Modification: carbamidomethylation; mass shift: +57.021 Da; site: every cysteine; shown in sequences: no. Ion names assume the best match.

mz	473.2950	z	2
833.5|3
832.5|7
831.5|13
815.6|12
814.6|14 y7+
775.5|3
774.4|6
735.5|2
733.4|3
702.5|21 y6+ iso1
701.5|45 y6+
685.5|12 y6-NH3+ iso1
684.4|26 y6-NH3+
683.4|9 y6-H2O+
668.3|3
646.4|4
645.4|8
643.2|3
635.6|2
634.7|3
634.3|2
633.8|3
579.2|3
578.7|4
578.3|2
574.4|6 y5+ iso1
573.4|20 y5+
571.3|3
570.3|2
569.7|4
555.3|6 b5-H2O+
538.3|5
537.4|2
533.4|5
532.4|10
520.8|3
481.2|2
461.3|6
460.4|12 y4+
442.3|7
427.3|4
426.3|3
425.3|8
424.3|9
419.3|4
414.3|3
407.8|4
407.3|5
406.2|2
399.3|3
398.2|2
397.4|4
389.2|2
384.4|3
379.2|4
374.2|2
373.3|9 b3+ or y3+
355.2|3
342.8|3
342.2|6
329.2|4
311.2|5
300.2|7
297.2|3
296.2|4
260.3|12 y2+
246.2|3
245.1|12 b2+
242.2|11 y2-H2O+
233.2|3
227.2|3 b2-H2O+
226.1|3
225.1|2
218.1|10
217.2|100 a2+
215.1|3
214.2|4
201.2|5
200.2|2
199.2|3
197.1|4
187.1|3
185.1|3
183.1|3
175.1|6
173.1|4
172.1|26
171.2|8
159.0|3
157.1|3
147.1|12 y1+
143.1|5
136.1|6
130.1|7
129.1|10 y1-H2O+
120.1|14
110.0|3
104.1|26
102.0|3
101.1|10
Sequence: MIQLSILK
How sure: secure
PTMs: none
Calculated mass: 944.5729 Da
Share of listed intensity explained: 46%
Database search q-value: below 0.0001
From protein: GTP cyclohydrolase III (gch3, A9A632)
Residues: 1-8
Protein's organism: Nitrosopumilus maritimus
Observed mass: 944.575 Da
Order not shown by the fragments: S5-I6

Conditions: In terms of species, the sample is from Nitrosopumilus maritimus SCM1. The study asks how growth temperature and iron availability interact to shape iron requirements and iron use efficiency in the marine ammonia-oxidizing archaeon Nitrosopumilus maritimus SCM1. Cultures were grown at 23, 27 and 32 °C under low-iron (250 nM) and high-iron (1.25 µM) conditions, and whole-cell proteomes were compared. The sample: strain: SCM1; material: whole cells; medium: trace metal clean medium with 1 mM ammonia. Protein digestion was performed with trypsin. Spectra were acquired on Orbitrap Fusion. The fragment scans are low resolution (about ±0.5 m/z).